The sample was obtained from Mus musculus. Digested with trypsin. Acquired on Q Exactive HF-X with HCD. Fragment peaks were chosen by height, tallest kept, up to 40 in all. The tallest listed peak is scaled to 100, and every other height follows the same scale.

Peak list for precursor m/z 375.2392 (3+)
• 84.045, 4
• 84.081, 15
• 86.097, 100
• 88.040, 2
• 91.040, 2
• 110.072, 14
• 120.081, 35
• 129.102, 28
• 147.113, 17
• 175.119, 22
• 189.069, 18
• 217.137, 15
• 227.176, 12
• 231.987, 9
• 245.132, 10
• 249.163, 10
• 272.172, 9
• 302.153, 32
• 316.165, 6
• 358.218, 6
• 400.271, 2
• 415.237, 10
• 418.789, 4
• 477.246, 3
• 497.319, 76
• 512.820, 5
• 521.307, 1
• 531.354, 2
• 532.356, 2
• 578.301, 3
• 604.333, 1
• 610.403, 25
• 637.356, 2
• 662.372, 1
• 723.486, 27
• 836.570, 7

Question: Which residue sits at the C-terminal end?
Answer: Arginine [R].

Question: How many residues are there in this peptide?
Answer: Its length is 10 residues.

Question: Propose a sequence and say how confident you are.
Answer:
1. VGMILLPKPR 99%

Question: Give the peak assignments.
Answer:
imm(K-NH3) 84.081
imm(L/I) 86.097
a2 129.102
y1 175.119
int GM 189.069
int MI-CO 217.137
int IL 227.176
int MI 245.132
y4^2+ 249.163
y2 272.172
int GMI 302.153
int MIL 358.218
int GMIL 415.237
y7^2+ 418.789
y4 497.319
y9^2+ 512.820
y5 610.403
y6 723.486
y7 836.570

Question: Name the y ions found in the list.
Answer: y1, y2, y4, y5, y6, y7 and y9.